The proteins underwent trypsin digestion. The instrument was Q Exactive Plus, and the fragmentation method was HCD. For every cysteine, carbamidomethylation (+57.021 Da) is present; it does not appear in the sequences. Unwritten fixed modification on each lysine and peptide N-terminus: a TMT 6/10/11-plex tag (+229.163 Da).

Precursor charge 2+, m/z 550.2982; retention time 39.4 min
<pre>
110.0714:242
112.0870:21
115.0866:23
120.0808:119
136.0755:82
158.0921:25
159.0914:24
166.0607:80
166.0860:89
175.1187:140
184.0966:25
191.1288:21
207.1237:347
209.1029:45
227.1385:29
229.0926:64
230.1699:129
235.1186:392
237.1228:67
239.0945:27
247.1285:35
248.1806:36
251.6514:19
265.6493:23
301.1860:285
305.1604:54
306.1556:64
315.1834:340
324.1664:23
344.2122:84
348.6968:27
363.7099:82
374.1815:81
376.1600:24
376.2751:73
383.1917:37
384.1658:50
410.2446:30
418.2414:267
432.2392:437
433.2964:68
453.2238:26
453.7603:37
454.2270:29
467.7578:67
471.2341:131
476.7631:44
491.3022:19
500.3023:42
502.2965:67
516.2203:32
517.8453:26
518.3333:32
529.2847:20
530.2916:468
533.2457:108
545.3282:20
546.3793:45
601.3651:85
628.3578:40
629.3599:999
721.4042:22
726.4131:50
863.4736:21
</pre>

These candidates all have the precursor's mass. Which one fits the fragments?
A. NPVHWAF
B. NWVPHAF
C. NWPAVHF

The answer is NWVPHAF, option B.

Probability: 99%
Annotation:
* 629.36 = b3
* 530.29 = b2
* 432.24 = b5^2
* 235.12 = PH internal
* 207.12 = PH-CO internal
* 110.07 = imm(H)
* 471.23 = y4
* 230.17 = tag ion
* 120.08 = imm(F)
* 166.09 = y1
* 601.37 = a3
* 344.21 = b1
* 374.18 = y3
* 502.30 = a2
* 237.12 = y2
* 467.76 = b6^2
* 306.16 = PHA internal
* 726.41 = b4
* 209.10 = HA internal
* 453.22 = y4-H2O
* 159.09 = imm(W)
* 863.47 = b5